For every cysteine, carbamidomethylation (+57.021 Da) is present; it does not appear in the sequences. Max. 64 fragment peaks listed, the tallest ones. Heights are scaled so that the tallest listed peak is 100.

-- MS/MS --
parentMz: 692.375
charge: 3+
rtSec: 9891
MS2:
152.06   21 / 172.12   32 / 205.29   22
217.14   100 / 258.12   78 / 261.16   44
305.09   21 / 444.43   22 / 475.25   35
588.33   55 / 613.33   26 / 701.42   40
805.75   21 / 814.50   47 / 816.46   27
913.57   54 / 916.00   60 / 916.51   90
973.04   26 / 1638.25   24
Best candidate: AWELYGSANAVVLLIAQEK
Estimated probability: 0.90
Close rivals: n/a
PTMs: none | Chemical formula: C96H151N23O28 | Calculated mass: 2074.1099 Da | Explained intensity: 37% | Bond coverage: 6 of 18 | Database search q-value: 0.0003 | Protein: Glutathione synthetase (Gss, G3HAP7) | Taxon: Cricetulus griseus | Precursor neutral mass: 2074.103 Da | Order taken from the database: A1-W2, E3-V11, A16-K19
Fragment assignments:
ion	m/z
b2	258.12
y4	475.25
y5	588.33
y6	701.42
y7	814.50
y8	913.57

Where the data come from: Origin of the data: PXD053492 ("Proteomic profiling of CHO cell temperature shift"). Organism(s): Cricetulus griseus. Sample conditions: strain: CHO-K1 (monoclonal antibody producing); material: cells; medium: SFM-II; treatment: temperature shift to 31 °C. Cleavage enzyme: trypsin. MS instrument: Orbitrap Eclipse | fragmentation: HCD.